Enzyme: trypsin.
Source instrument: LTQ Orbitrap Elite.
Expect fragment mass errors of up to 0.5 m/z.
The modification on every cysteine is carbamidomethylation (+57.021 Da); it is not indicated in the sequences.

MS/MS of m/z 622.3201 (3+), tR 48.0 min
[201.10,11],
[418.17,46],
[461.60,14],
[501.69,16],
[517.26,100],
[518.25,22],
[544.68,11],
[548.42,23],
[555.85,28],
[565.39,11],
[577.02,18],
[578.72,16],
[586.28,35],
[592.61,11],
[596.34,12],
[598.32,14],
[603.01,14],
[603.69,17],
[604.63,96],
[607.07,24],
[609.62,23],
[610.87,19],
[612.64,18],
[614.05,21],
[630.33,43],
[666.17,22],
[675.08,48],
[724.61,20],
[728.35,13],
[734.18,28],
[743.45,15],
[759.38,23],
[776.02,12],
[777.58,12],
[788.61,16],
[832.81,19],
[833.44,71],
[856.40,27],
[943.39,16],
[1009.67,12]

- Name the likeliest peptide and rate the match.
  SLNDGQKISYEIVQDR
Confidence: 99%

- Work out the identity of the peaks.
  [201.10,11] b2,
[418.17,46] y3,
[461.60,14] ?,
[501.69,16] ?,
[517.26,100] y4,
[518.25,22] y4 isotope,
[544.68,11] ?,
[548.42,23] ?,
[555.85,28] y14^3,
[565.39,11] ?,
[577.02,18] ?,
[578.72,16] ?,
[586.28,35] ?,
[592.61,11] ?,
[596.34,12] ?,
[598.32,14] ?,
[603.01,14] ?,
[603.69,17] ?,
[604.63,96] ?,
[607.07,24] ?,
[609.62,23] ?,
[610.87,19] ?,
[612.64,18] ?,
[614.05,21] ?,
[630.33,43] y5,
[666.17,22] ?,
[675.08,48] b12^2,
[724.61,20] b13^2,
[728.35,13] ?,
[734.18,28] ?,
[743.45,15] b7,
[759.38,23] y6,
[776.02,12] y13^2,
[777.58,12] ?,
[788.61,16] b14^2,
[832.81,19] y14^2,
[833.44,71] ?,
[856.40,27] b8,
[943.39,16] b9,
[1009.67,12] ?

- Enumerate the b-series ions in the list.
  b2, b7, b8, b9, b12, b13 and b14.